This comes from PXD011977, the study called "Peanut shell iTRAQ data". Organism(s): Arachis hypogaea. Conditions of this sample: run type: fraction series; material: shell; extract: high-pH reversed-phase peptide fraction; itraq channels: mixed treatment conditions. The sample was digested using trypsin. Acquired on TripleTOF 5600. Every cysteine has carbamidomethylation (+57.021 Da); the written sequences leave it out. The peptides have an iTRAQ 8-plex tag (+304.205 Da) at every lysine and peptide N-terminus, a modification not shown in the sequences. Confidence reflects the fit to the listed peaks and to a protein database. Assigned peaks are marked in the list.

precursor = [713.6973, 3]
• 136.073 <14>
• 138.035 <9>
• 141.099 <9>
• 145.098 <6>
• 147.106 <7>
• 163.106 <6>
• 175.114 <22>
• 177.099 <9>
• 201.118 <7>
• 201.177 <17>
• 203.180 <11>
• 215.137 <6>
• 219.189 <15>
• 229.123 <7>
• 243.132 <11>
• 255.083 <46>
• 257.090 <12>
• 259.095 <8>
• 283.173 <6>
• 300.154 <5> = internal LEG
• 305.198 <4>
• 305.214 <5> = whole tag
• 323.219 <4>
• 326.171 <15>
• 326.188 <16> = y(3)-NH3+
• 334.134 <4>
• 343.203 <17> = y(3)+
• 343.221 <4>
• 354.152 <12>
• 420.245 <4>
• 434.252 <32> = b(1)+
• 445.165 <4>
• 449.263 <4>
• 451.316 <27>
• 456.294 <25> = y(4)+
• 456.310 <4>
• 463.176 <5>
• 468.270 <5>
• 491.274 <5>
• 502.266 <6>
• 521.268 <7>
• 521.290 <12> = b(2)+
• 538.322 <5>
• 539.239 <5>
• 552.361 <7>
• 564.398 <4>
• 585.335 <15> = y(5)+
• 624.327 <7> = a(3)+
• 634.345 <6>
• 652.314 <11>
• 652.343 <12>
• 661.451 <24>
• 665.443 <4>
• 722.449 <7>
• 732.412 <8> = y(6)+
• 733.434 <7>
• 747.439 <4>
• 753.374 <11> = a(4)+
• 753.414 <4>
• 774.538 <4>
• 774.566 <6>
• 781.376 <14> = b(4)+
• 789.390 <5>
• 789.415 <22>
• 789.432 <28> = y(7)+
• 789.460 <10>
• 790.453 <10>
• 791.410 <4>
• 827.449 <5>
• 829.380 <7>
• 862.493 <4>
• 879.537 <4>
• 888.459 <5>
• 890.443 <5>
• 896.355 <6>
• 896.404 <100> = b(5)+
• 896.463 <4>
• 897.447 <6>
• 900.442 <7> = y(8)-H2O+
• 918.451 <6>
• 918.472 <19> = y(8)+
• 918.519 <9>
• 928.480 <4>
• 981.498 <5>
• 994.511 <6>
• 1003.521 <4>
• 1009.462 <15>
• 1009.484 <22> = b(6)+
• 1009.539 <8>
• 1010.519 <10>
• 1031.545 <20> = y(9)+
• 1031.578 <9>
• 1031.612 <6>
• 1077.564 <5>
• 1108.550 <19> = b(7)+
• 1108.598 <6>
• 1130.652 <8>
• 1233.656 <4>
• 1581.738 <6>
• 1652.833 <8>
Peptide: ESMEDIVLEGFEIPAR, probability 0.99
Formula: C87[13C]7H151N22[15N]O31S
Calculated monoisotopic mass: 2138.0872 Da
Mass error: -8.0 ppm
Matched intensity: 36%
Neutral mass: 2138.070 Da